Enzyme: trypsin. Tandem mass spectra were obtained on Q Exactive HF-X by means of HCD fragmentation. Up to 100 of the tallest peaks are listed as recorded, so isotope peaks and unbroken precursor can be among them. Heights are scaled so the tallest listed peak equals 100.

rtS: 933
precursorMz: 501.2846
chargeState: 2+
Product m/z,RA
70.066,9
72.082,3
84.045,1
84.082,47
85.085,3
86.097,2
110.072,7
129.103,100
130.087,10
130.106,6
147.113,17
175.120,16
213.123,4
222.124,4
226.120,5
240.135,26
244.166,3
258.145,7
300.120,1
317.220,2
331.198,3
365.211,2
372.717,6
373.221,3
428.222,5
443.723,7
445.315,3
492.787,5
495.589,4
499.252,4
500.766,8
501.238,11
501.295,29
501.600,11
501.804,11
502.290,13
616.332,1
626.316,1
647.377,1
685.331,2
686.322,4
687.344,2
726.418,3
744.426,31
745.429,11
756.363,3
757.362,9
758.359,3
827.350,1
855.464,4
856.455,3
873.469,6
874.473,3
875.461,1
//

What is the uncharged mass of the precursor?
1000.555 Da, from (m/z − 1.00728) × 2.

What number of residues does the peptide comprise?
9 residues long.

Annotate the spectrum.
70.066 imm(P), 72.082 imm(V), 84.045 imm(E-H2O), 84.082 imm(K-NH3), 85.085 imm(K-NH3) isotope, 129.103 y1-H2O, 130.087 y1-NH3, 130.106 y1-H2O isotope, 147.113 y1, 240.135 b2-H2O, 258.145 b2, 300.120 int. PSD, 317.220 y3, 372.717 y7 2+, 373.221 y7 2+ isotope, 445.315 y4, 499.252 int. PSDKA, 647.377 y6, 726.418 y7-H2O, 744.426 y7, 745.429 y7 isotope, 855.464 b8, 873.469 y8, 874.473 y8 isotope

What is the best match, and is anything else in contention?
KEPSDKAVK
Match probability: 99%

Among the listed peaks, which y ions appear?
y1, y3, y4, y6, y7 and y8.

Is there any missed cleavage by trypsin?
2 (after K1 and K6).

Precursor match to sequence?
We calculate m/z 501.2849, so the error is -0.7 ppm.

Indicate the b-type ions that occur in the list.
b2 and b8.